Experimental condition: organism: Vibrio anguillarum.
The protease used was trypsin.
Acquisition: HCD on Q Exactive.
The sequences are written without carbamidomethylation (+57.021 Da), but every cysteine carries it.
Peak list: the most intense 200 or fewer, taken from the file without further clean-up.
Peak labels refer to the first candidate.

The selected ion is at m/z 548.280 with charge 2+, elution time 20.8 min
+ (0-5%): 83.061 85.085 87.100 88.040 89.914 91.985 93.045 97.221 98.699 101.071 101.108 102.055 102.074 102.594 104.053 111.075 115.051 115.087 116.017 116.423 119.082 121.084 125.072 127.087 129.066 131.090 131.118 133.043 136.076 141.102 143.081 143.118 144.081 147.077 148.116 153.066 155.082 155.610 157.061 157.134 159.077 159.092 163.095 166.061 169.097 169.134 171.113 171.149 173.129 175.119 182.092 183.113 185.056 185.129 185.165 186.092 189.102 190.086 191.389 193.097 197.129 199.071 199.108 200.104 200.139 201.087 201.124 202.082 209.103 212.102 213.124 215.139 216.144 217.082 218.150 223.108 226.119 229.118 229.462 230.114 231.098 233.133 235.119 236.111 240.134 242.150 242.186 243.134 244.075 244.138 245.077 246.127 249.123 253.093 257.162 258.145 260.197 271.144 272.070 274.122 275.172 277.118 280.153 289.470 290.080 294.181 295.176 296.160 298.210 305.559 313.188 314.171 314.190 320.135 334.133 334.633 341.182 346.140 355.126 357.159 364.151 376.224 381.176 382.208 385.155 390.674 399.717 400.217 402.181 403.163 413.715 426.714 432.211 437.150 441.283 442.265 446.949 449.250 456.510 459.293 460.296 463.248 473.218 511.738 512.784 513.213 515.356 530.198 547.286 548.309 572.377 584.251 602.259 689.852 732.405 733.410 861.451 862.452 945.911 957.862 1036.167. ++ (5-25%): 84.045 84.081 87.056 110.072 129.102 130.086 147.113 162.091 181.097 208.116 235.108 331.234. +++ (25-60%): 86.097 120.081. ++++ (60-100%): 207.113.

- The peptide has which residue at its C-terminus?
  The residue is lysine (K).

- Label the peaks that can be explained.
  84.05 E-H2O immonium; 84.08 K-NH3 immonium; 85.09 K-NH3 immonium 13C; 86.10 L/I immonium; 87.10 L/I immonium 13C; 101.07 Q immonium; 101.11 K immonium; 102.06 E immonium; 102.07 Q immonium 13C; 120.08 F immonium; 121.08 F immonium 13C; 129.10 y1-H2O; 130.09 y1-NH3; 131.09 y1-NH3 13C; 133.04 C(cam) immonium; 147.11 y1; 148.12 y1 13C; 157.13 internal AI-CO; 185.13 internal AI; 200.10 internal QA; 207.11 a2; 208.12 a2 13C; 235.11 b2; 236.11 b2 13C; 242.15 internal IQ; 242.19 y2-H2O; 246.13 internal CI-CO; 249.12 internal FE-CO; 260.20 y2; 272.07 internal EC-H2O; 274.12 internal CI; 277.12 internal FE; 290.08 internal EC; 313.19 internal IQA; 314.19 internal IQA 13C; 331.23 y3; 346.14 b3-H2O; 364.15 b3; 385.16 internal ECI-H2O; 402.18 internal CIQ; 403.16 internal ECI; 437.15 internal FEC; 441.28 y4-H2O; 442.27 y4-NH3; 459.29 y4; 460.30 y4 13C; 473.22 internal CIQA; 572.38 y5; 732.41 y6; 733.41 y6 13C; 861.45 y7; 862.45 y7 13C

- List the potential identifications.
  SFECIQAIK (99%)

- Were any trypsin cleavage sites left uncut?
  It has none.

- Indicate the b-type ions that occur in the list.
  b2 and b3.

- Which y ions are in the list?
  y1, y2, y3, y4, y5, y6 and y7.

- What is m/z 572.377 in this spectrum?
  The peak at m/z 572.377 is assigned to y5, which represents the last 5 residues (IQAIK), charge 1+.